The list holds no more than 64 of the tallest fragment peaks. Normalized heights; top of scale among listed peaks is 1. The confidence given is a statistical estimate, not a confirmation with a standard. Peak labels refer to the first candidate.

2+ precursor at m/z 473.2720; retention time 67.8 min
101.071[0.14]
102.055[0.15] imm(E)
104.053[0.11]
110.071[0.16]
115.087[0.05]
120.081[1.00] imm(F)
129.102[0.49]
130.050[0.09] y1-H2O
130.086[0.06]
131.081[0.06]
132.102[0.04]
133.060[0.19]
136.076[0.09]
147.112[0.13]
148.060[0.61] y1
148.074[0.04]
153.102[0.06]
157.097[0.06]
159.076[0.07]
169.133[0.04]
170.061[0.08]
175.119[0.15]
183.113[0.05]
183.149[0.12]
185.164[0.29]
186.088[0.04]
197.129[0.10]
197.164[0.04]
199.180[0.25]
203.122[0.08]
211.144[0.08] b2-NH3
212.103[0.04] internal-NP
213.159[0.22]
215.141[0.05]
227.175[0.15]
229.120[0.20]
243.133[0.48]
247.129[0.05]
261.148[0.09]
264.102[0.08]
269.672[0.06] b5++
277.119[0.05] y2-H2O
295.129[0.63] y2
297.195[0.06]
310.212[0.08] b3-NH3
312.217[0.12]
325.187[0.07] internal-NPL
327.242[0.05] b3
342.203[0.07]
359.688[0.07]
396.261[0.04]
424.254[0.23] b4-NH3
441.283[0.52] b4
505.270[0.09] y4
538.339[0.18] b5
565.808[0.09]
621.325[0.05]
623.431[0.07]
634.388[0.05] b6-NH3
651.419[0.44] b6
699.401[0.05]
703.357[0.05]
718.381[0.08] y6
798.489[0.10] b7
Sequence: KVVNPLFE 99%
PTMs: none
Molecular formula: C45H72N10O12
Calculated monoisotopic mass: 944.5331 Da
Share of listed intensity explained: 48%
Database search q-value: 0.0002
Neutral mass: 944.529 Da
Termini: one end was not made by the enzyme
Residues the ladder does not order: K1-V2

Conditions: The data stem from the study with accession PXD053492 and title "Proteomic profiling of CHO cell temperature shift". The sample was sourced from Cricetulus griseus. Sample details: strain: CHO-K1 (monoclonal antibody producing); material: cells; medium: SFM-II; treatment: 37 °C (no shift). Proteins were proteolysed with trypsin. MS instrument: Orbitrap Eclipse | fragmentation: HCD.